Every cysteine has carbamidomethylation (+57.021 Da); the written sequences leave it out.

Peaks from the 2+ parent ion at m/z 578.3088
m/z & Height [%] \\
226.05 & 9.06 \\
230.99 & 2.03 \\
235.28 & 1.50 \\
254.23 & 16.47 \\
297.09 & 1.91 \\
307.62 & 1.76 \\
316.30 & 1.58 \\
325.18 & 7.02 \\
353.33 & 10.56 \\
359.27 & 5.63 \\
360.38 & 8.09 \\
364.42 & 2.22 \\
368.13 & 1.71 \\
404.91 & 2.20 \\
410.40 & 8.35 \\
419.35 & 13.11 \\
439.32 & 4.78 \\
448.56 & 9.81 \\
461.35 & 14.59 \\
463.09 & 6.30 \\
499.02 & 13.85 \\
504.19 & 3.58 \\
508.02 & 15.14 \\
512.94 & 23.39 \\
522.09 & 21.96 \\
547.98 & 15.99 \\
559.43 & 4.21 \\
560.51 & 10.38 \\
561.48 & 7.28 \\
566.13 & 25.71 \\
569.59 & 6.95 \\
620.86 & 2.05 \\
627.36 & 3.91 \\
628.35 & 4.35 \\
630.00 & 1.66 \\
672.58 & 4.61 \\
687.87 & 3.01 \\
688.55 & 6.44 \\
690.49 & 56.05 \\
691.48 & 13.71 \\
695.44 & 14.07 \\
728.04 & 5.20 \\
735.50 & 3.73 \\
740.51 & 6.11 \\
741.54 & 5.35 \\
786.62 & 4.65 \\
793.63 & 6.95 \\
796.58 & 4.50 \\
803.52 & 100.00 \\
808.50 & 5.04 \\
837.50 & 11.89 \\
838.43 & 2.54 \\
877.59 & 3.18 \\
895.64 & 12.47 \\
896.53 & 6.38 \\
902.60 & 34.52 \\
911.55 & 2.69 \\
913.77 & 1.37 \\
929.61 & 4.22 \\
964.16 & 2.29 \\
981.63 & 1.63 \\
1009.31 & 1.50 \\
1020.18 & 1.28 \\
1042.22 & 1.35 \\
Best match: [Delta:H(2)C(2)]-NLVDNITGQR [highly likely]
Mods: an acetaldehyde adduct on the N-terminus; Calculated mass: 1154.6044 Da; Protein match: Plectin (PLEC, Q15149); Protein positions: 4438-4447; Taxon: Homo sapiens; Precursor neutral mass: 1154.603 Da
Peak assignments:
| m/z | ion |
|---|---|
| 803.52 | y7 |
| 902.60 | y8 |
| 254.23 | b2 |
| 461.35 | y4 |
| 695.44 | b6 |
| 353.33 | b3 |
| 360.38 | y3 |
| 569.59 | prec-H2O^2+ |
| 688.55 | y6 |
| 796.58 | b7 |
| 981.63 | b9 |

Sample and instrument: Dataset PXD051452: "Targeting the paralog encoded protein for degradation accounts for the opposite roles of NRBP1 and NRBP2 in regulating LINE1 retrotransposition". Species sampled: Homo sapiens. The sample was digested using trypsin. The fragment scans are low resolution (about ±0.5 m/z).